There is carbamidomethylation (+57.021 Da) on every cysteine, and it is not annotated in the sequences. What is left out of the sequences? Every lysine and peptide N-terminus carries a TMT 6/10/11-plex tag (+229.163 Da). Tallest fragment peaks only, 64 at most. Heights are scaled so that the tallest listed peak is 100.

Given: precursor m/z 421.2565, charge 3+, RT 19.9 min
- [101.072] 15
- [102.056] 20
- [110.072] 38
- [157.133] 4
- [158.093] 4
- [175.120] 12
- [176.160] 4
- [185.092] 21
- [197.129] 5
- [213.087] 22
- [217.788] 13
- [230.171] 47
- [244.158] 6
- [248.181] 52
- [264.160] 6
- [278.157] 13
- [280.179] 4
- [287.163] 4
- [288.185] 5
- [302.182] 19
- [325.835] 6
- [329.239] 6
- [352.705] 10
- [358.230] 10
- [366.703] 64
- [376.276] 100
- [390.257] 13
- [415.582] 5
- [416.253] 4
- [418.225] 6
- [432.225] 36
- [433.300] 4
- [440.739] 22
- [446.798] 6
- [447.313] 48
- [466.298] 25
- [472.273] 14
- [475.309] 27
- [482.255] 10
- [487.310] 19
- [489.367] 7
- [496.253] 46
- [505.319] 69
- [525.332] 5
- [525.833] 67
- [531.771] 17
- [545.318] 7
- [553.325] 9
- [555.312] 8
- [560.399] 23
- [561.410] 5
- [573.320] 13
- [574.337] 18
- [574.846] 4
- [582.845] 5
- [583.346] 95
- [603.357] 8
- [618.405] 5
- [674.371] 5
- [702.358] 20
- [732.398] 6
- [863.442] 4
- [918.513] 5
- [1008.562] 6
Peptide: QNTELAK (prob. 99%)
Mods: only the fixed ones
Mass error: +2.6 ppm
Matched intensity: 29%
Cleavages seen: 6 of 6
Protein's organism: Rattus norvegicus
Measured neutral mass: 1260.748 Da
Fragment ions:
376.28 → y1
447.31 → y2
560.40 → y3
302.18 → y6^3+
358.23 → b1
472.27 → b2
573.32 → b3
702.36 → b4
555.31 → b3-18
674.37 → a4
415.58 → precursor-17^3+
101.07 → immonium Q
102.06 → immonium E
230.17 → whole tag
Likely co-fragmented peptide: VHHEMQALEK (4+, m/z 420.74): b2 466.30, y2 505.32, b3 603.36, y3 618.41, b4 732.40, b5 863.44

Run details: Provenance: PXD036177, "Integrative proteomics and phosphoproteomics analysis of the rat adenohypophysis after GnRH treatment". The material is from Rattus norvegicus. Experimental condition: material: adenohypophysis; multiplexed conditions: negative control and GnRH (gonadorelin) treated. Peptides were generated by digestion with trypsin. Recorded with HCD fragmentation (instrument: Q Exactive HF).